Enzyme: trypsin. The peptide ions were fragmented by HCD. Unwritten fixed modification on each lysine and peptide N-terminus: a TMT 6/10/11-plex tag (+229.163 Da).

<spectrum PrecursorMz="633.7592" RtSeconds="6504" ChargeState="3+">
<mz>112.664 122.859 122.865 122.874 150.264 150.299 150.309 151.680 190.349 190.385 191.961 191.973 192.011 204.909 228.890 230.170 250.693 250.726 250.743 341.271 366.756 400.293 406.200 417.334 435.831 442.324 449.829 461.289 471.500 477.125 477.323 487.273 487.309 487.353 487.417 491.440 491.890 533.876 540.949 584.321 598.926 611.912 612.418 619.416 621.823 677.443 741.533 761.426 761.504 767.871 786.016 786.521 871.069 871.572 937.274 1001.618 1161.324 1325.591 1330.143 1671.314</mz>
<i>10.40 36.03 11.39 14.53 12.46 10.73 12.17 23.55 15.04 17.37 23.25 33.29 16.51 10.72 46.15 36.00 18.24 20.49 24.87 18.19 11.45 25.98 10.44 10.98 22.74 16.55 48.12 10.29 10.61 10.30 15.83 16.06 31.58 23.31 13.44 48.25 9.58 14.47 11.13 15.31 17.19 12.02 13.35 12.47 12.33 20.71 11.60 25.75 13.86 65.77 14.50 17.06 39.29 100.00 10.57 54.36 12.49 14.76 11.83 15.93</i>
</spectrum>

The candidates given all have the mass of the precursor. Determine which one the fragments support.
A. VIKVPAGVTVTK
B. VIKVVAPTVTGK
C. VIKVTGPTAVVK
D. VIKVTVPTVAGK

A, i.e. VIKVPAGVTVTK.

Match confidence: very high
Peaks accounted for:
- 477.323: y2
- 677.443: y4
- 1001.618: y8
- 786.016: y11(2+)
- 442.324: b2
- 400.293: b3(2+)
- 449.829: b4(2+)
- 533.876: b6(2+)
- 611.912: b8(2+)
- 230.170: tag ion
- 612.418: b8(2+) M+1
- 786.521: y11(2+) M+1